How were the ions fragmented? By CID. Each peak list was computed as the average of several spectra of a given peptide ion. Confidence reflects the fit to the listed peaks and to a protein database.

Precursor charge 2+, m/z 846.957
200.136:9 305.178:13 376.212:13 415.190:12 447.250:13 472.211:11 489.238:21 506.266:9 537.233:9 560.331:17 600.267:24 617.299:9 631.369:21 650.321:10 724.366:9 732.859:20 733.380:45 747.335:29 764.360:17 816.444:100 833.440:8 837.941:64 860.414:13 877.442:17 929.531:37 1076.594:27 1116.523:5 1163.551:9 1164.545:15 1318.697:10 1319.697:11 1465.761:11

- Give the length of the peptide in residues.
  Residue count: 17.

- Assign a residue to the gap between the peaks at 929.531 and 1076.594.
  The spacing of 147.063 matches phenylalanine (F), whose residue mass is 147.068.

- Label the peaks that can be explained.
  305.178 y3, 376.212 y4, 447.250 y5, 560.331 y6, 631.369 y7, 816.444 y9, 929.531 y10, 1076.594 y11, 1318.697 y14, 1465.761 y15, 733.380 y15++, 489.238 b5, 617.299 b6, 764.360 b7, 877.442 b8, 415.190 b4-NH3, 472.211 b5-NH3, 600.267 b6-NH3, 747.335 b7-NH3, 860.414 b8-NH3, 1116.523 b11-NH3, 200.136 a2, 837.941 p-H2O++, 1319.697 y14 isotope

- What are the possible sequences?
  QVFGGQFIGQALAAASK (0.99)

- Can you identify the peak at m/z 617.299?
  It is b6 at m/z 617.299: the first 6 residues (QVFGGQ), charge 1+.

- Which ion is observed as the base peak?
  The ion at m/z 816.444 is y9, corresponding to the last 9 residues (GQALAAASK), charge 1+.

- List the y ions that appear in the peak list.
  y3, y4, y5, y6, y7, y9, y10, y11, y14 and y15.